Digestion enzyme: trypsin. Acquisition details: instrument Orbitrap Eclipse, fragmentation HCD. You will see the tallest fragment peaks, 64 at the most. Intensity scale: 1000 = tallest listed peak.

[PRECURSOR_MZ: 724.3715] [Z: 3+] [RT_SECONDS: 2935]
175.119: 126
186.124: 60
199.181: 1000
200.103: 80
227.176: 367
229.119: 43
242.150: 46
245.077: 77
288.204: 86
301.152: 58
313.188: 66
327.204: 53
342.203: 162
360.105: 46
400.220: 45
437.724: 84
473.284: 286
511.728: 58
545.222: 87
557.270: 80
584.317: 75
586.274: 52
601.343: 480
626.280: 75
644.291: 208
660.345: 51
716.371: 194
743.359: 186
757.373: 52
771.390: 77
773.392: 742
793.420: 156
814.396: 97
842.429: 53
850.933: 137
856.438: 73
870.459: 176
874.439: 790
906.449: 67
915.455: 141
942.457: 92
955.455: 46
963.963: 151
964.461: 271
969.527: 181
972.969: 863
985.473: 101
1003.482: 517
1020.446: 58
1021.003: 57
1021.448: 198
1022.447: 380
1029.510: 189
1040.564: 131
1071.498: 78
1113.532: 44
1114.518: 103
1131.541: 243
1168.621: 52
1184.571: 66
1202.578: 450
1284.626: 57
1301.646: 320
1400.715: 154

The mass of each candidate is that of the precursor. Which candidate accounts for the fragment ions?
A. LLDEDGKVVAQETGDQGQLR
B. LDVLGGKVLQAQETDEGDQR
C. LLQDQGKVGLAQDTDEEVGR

Result: A, LLDEDGKVVAQETGDQGQLR.

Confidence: 0.99
Peaks accounted for: 175.119 y1+ | 288.204 y2+ | 473.284 y4+ | 601.343 y5+ | 716.371 y6+ | 773.392 y7+ | 874.439 y8+ | 437.724 y8++ | 1003.482 y9+ | 1131.541 y10+ | 1202.578 y11+ | 1301.646 y12+ | 1400.715 y13+ | 793.420 y15++ | 850.933 y16++ | 915.455 y17++ | 972.969 y18++ | 1029.510 y19++ | 227.176 b2+ | 342.203 b3+ | 586.274 b5+ | 771.390 b7+ | 870.459 b8+ | 969.527 b9+ | 1040.564 b10+ | 1168.621 b11+ | 942.457 b18++ | 584.317 y5-NH3+ | 985.473 y9-H2O+ | 1113.532 y10-H2O+ | 1114.518 y10-NH3+ | 557.270 y10-H2O++ | 1184.571 y11-H2O+ | 1284.626 y12-NH3+ | 906.449 y17-H2O++ | 963.963 y18-H2O++ | 964.461 y18-NH3++ | 1021.003 y19-NH3++ | 199.181 a2+ | 186.124 int. GK | 200.103 int. AQ | 229.119 int. LD | 242.150 int. QL | 245.077 int. DE | 301.152 int. DGK | 360.105 int. DED | 400.220 int. DGKV